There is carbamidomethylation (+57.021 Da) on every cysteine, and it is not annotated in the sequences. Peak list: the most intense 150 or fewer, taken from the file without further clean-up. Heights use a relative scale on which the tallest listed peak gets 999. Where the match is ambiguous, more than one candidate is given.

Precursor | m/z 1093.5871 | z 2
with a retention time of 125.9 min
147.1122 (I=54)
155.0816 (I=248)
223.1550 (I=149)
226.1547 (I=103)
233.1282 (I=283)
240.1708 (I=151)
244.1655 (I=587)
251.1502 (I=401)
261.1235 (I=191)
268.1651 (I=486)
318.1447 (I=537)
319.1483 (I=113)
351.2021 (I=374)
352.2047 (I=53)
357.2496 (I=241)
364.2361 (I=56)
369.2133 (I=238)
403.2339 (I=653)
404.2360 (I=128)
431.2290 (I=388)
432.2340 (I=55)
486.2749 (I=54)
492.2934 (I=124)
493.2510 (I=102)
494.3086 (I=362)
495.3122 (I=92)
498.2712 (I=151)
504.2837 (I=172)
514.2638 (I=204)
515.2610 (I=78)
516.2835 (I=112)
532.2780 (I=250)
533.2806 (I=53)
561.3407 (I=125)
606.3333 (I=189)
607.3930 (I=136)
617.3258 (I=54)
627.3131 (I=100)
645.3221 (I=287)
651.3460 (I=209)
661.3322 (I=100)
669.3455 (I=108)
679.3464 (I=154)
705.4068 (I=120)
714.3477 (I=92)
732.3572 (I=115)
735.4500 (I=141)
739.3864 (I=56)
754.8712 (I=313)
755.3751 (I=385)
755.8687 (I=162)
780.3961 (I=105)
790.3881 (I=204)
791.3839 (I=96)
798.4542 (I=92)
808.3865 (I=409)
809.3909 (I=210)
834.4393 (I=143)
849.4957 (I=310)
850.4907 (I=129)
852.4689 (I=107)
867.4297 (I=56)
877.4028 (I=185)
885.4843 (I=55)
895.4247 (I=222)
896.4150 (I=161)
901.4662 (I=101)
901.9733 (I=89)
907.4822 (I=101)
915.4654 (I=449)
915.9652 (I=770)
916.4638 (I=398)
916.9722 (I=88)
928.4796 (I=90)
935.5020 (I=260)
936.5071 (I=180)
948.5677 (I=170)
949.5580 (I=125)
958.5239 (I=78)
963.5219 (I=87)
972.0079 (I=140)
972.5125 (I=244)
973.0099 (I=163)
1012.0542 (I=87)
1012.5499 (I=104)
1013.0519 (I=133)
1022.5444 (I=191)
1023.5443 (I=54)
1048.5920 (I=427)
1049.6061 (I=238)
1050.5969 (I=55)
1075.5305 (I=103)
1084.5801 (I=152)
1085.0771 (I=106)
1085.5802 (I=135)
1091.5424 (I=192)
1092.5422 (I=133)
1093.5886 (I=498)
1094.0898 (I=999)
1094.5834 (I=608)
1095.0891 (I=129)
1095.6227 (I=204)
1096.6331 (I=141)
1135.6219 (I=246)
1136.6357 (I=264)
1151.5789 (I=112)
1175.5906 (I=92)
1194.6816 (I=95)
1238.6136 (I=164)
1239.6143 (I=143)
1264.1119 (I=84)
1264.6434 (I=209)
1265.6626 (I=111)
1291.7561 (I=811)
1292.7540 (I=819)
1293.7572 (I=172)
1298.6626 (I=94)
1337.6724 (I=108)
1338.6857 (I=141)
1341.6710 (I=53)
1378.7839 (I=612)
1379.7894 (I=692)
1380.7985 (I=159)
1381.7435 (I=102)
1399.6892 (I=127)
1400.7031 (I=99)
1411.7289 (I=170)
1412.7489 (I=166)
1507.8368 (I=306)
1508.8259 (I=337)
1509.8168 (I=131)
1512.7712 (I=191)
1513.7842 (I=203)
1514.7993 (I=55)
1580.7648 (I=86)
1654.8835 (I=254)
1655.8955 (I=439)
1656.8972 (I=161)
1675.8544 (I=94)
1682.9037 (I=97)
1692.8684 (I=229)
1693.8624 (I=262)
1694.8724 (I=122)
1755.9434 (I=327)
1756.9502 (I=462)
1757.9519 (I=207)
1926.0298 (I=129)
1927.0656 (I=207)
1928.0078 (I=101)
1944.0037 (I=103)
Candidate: YPGLTFESPVFVNGAIHLPK - almost certain
PTMs: none; Chemical formula: C105H156N24O27; Calculated monoisotopic mass: 2185.1572 Da; Mass error: +1.1 ppm; Intensity explained: 69%; Bonds covered: 17 of 19; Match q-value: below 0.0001; Species: Bdellovibrio bacteriovorus; Neutral mass: 2185.160 Da; Order not fixed by the main ion series: P9-V10, G14-A15
Fragment assignments:
* 147.1122 = y(1)
* 244.1655 = y(2)
* 357.2496 = y(3)
* 494.3086 = y(4)
* 607.3930 = y(5)
* 735.4500 = y(7)
* 849.4957 = y(8)
* 948.5677 = y(9)
* 1095.6227 = y(10)
* 1291.7561 = y(12)
* 1378.7839 = y(13)
* 1507.8368 = y(14)
* 1654.8835 = y(15)
* 1755.9434 = y(16)
* 1926.0298 = y(18)
* 963.5219 = y(18)++
* 1012.0542 = y(19)++
* 261.1235 = b(2)
* 318.1447 = b(3)
* 431.2290 = b(4)
* 532.2780 = b(5)
* 679.3464 = b(6)
* 808.3865 = b(7)
* 895.4247 = b(8)
* 1091.5424 = b(10)
* 1238.6136 = b(11)
* 1337.6724 = b(12)
* 1692.8684 = b(16)
* 915.4654 = b(17)++
* 972.0079 = b(18)++
* 226.1547 = y(2)-H2O
* 514.2638 = b(5)-H2O
* 661.3322 = b(6)-H2O
* 877.4028 = b(8)-H2O
* 1675.8544 = b(16)-NH3
* 233.1282 = a(2)
* 403.2339 = a(4)
* 504.2837 = a(5)
* 651.3460 = a(6)
* 780.3961 = a(7)
* 867.4297 = a(8)
* 1084.5801 = precursor-H2O++
* 1093.5886 = precursor++
* 155.0816 = int. PG
* 223.1550 = int. IH-CO
* 251.1502 = int. IH
* 268.1651 = int. PGL
* 364.2361 = int. IHL
* 369.2133 = int. PGLT
* 516.2835 = int. PGLTF
* 645.3221 = int. PGLTFE
* 319.1483 = b(3) isotope
* 404.2360 = a(4) isotope
* 432.2340 = b(4) isotope
* 495.3122 = y(4) isotope
* 533.2806 = b(5) isotope
* 809.3909 = b(7) isotope
* 915.9652 = b(17)++ isotope
* 916.4638 = b(17)++ 2nd isotope
* 916.9722 = b(17)++ 3rd isotope
* 972.5125 = b(18)++ isotope
* 973.0099 = b(18)++ 2nd isotope
* 1012.5499 = y(19)++ isotope
* 1013.0519 = y(19)++ 2nd isotope
* 1085.0771 = precursor-H2O++ isotope
* 1085.5802 = precursor-H2O++ 2nd isotope
* 1092.5422 = b(10) isotope
* 1094.0898 = precursor++ isotope
* 1094.5834 = precursor++ 2nd isotope
* 1095.0891 = precursor++ 3rd isotope
* 1096.6331 = y(10) isotope
* 1239.6143 = b(11) isotope
* 1292.7540 = y(12) isotope
* 1293.7572 = y(12) 2nd isotope
* 1338.6857 = b(12) isotope
* 1379.7894 = y(13) isotope
* 1380.7985 = y(13) 2nd isotope
* 1655.8955 = y(15) isotope
* 1656.8972 = y(15) 2nd isotope
* 1693.8624 = b(16) isotope
* 1694.8724 = b(16) 2nd isotope
* 1756.9502 = y(16) isotope
* 1757.9519 = y(16) 2nd isotope

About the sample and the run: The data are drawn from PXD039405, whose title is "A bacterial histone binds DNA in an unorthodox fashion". Conditions of this sample: organism: Bdellovibrio bacteriovorus; material: cells; extract: whole cell extract; method: Q Exactive, HCD, 120 min gradient. Proteins were subjected to digestion with trypsin. The fragmentation method was HCD.